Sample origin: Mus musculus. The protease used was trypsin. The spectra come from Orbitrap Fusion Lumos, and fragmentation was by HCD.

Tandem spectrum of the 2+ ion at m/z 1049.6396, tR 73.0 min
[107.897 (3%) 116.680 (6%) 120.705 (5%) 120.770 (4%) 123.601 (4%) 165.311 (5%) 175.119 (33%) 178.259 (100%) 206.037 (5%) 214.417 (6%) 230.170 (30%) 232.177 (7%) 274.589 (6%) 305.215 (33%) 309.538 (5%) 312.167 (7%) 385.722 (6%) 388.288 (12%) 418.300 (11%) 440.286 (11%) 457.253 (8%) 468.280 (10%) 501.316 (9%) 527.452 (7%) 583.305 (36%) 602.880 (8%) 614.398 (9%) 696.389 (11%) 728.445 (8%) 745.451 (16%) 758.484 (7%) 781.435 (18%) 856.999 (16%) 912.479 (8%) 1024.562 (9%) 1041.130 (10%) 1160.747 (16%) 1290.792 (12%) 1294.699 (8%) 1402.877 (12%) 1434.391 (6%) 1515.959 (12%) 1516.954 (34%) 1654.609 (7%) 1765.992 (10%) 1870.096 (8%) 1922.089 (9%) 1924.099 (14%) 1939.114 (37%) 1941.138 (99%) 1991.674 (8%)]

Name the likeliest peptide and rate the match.
(+304.21)-YDLLEK(+304.21)NINIVR
Reliability: 0.90

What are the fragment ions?
y1 (175.119), tag ion (305.215), a1 (440.286), b1 (468.280), y4 (501.316), b2 (583.305), y5 (614.398), b3 (696.389), y6 (728.445), y10 2+ (758.484), precursor-NH3 2+ (1041.130), y7 (1160.747), y9 (1402.877), y10 (1515.959)

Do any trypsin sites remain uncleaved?
1; cleavage was missed after K6.

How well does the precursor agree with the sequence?
Theoretical m/z 1049.6294; mass error +9.7 ppm.